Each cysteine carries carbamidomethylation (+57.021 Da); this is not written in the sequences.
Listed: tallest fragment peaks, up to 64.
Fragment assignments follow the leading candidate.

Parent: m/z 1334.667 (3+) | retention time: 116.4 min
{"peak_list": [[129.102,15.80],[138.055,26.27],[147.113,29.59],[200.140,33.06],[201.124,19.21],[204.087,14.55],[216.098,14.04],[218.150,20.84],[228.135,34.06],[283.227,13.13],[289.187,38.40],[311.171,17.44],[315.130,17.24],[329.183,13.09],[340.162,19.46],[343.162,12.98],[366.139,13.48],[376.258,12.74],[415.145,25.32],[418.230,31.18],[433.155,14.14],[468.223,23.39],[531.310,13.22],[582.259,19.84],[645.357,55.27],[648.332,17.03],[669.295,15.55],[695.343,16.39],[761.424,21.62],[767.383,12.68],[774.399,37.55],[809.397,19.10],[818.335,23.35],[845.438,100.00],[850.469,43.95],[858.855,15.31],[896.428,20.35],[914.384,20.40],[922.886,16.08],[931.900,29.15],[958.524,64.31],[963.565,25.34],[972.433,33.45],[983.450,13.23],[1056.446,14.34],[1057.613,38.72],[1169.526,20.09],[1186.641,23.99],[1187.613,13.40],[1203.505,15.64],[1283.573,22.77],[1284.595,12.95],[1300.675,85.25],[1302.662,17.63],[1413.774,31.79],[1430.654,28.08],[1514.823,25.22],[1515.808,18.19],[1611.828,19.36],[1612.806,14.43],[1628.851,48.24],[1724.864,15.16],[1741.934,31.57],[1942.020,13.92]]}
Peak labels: 147.113 [y1]; 218.150 [y2]; 289.187 [y3]; 418.230 [y4]; 531.310 [y5]; 645.357 [y6]; 774.399 [y7]; 845.438 [y8]; 958.524 [y9]; 1186.641 [y11]; 1300.675 [y12]; 1413.774 [y13]; 1514.823 [y14]; 1628.851 [y15]; 1741.934 [y16]; 1942.020 [y18]; 228.135 [b2]; 695.343 [b7]; 809.397 [b8]; 896.428 [b9]; 983.450 [b10]; 1169.526 [b11]; 1283.573 [b12]; 1430.654 [b13]; 129.102 [y1-H2O]; 201.124 [y2-NH3]; 1611.828 [y15-NH3]; 200.140 [a2]; 216.098 [int(NT)]; 311.171 [int(LNT-H2O)]; 315.130 [int(AEN)]; 329.183 [int(LNT)]; 340.162 [int(PGGQ)]; 343.162 [int(NEV)]; 433.155 [int(SEDT)]; 468.223 [int(PGGQQ)]
Proposed peptide: NLPGGQQNSSWNFSEDTVVSILNTINEVIAENLEAAK (0.99)
Modifications: none
Chemical formula: C173H273N47O62
Explained intensity: 65%
Bond coverage: 24 of 36
Measured neutral mass: 4000.979 Da
Stretches of unproven order: N1-L2, P3-Q7, S14-V19, S20-I21, E27-V28

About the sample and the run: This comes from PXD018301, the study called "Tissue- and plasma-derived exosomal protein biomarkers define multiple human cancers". Species in the dataset: Homo sapiens and Mus musculus. Sample details: strain: AsPC-1 (pancreatic cancer cell line); material: exosomes from cell culture supernatant; extract: sequential ultracentrifugation, tryptic digest. Digest: trypsin. The peptide ions were fragmented by HCD.